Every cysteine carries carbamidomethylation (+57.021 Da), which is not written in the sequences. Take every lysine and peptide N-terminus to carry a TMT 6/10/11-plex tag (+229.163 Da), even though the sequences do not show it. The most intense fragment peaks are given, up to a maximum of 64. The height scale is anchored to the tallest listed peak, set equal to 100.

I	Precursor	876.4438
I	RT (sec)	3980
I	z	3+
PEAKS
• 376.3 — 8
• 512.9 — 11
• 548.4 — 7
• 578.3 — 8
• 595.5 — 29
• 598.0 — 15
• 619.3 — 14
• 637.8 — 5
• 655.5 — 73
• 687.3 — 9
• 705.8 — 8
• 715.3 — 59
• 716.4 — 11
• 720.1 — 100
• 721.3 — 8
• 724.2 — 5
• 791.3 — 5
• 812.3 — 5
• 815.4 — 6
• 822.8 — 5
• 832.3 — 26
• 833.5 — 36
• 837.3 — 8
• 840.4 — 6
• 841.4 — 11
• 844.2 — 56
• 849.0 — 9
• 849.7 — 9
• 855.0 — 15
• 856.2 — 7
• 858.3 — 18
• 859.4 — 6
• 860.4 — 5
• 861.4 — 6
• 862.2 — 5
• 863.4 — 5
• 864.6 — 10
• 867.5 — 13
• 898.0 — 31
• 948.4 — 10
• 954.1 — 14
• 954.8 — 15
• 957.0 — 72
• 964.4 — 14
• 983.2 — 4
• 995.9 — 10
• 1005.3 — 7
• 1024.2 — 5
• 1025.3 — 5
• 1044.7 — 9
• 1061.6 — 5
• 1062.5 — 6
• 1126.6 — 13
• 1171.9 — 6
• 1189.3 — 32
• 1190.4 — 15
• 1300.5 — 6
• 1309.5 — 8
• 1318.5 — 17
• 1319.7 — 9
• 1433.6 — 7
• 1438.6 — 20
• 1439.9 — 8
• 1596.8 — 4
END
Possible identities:
1. YGQHPPDAVDEPQMLTNEK | 0.99
Molecular formula: C109[13C]8H181N27[15N]2O37S | Error: -0.3 ppm | Bonds covered: 13 of 18 | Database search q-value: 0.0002 | Source protein: DNA (cytosine-5)-methyltransferase 1 (DNMT1, P26358) | Position in protein: 367-385 | Species: Homo sapiens | Observed mass: 2626.310 Da | Order not fixed by the main ion series: Y1-Q3, P6-D7, P12-Q13, N17-E18
Fragment matches: [(376.3, "y1"), (512.9, "b7^2+"), (548.4, "b8^2+"), (578.3, "b3"), (595.5, "y8^2+"), (598.0, "b9^2+"), (619.3, "y3"), (655.5, "b10^2+"), (687.3, "a4"), (715.3, "b4"), (716.4, "b4 M+1"), (720.1, "b11^2+ or y4"), (812.3, "b5"), (815.4, "y5-H2O"), (832.3, "b13^2+"), (833.5, "y5"), (898.0, "b14^2+"), (948.4, "y15-NH3^2+ or y15-H2O^2+"), (954.8, "b15^2+"), (957.0, "y15^2+"), (964.4, "y6"), (995.9, "b16-H2O^2+"), (1126.6, "b18^2+"), (1189.3, "y8"), (1190.4, "y8 M+1"), (1300.5, "y9-H2O"), (1309.5, "b10"), (1318.5, "y9"), (1319.7, "y9 M+1"), (1433.6, "y10"), (1438.6, "b11")]

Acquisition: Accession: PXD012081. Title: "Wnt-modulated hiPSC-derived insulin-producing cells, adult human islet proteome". Sample species: Homo sapiens. The sample: run type: fraction series; material: hiPSC-derived pancreatic endocrine cells and adult pancreatic islets (mixed in TMT pool); extract: basic pH reversed-phase peptide fraction. Enzyme: trypsin. The peptide ions were fragmented by CID; the mass spectrometer was Orbitrap Fusion. Fragments were measured at unit resolution, so match them within 0.5 m/z.